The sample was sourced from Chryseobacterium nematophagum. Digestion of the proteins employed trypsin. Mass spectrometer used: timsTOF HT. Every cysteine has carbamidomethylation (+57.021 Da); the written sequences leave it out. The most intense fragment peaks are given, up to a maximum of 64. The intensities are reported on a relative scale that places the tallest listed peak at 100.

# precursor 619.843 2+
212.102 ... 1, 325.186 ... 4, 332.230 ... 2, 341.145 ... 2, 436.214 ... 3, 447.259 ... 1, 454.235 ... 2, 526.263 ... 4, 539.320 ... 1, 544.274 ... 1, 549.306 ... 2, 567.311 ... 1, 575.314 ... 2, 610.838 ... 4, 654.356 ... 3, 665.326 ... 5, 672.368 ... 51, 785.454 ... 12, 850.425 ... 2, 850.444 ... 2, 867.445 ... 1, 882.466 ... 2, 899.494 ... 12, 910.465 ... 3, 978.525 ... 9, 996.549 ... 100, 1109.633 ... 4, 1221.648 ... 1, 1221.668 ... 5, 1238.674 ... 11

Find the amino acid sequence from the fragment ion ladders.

The neutral mass calculated from the precursor m/z 619.843 and charge 2+ is 1237.671 Da.

y ions: C-terminus first, starting mass water plus a proton (19.018):
y(n) 332.230: +313.212 = an unresolved gap
y(n) 447.259: +115.029 = D
y(n) 575.314: +128.055 = Q
y(n) 672.368: +97.054 = P
y(n) 785.454: +113.086 = L/I
y(n) 899.494: +114.040 = N
y(n) 996.549: +97.055 = P
y(n) 1109.633: +113.084 = L/I
Mass difference, last y ion to MH+: 129.05 = E

b series from the N-terminal end, starting value H+ (1.007):
b(n) 454.235: +453.228 = an unresolved gap
b(n) 567.311: +113.076 = L/I

That gives ELPNLPQD[313.212 Da]; these steps do not settle the rest. Mass does not tell L from I, so L stands for either.

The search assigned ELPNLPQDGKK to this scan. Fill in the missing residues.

313.212 = GKK (calculated 313.211)
The peptide's calculated mass is 1237.667 Da.

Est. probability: 0.99
Peak labels: 212.102 PN internal; 325.186 LPN internal; 332.230 y3+; 341.145 PQD internal; 436.214 b4-H2O+; 447.259 y4+; 454.235 b4+; 526.263 PQDGK internal; 539.320 a5+; 549.306 b5-H2O+; 567.311 b5+; 575.314 y5+; 610.838 p-H2O++; 654.356 y6-H2O+; 665.326 PNLPQD internal; 672.368 y6+; 785.454 y7+; 882.466 y8-NH3+; 899.494 y8+; 996.549 y9+; 1109.633 y10+; 1238.674 p+